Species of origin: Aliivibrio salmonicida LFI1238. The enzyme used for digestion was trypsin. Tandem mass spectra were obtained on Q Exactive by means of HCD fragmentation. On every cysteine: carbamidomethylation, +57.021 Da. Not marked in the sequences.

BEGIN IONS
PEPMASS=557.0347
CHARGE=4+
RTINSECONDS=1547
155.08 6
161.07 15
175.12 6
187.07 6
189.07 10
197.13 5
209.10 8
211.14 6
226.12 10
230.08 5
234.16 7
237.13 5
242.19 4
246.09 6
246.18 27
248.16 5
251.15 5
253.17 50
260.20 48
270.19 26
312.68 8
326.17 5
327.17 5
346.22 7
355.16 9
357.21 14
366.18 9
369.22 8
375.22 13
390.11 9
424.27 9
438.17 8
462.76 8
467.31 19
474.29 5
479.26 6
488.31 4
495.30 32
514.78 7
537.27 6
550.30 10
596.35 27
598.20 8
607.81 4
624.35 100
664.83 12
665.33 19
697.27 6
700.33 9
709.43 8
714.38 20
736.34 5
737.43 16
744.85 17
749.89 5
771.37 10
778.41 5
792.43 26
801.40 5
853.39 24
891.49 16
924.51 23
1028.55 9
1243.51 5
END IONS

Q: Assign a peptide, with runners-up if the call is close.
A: LRPGAELCNDAHVGNFVEVK
Posterior probability: 99%
Other candidates: none found

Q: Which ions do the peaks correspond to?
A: b_6 624.35; b_2-NH3 253.17; b_5 495.30; y_2 246.18; a_6 596.35; y_7 792.43; b_2 270.19; a_5 467.31; y_13^2+ 744.85; y_8 891.49; b_7 737.43; y_3-H2O 357.21; y_3 375.22; y_12^2+ 664.83; y_10^2+ 550.30; int. PGA 226.12; int. PGAE 355.16; b_4 424.27; y_9 1028.55; int. CND 390.11; int. NDAH 438.17; a_7 709.43; int. AH 209.10; b_7^2+ 369.22; b_6^2+ 312.68; y_9^2+ 514.78; int. PG 155.08; int. DA 187.07; b_3-H2O^2+ 175.12; y_4 474.29; y_13-NH3^2+ 736.34; b_5^2+ 248.16; y_14^2+ 801.40; int. HV 237.13; int. ND 230.08; y_11^2+ 607.81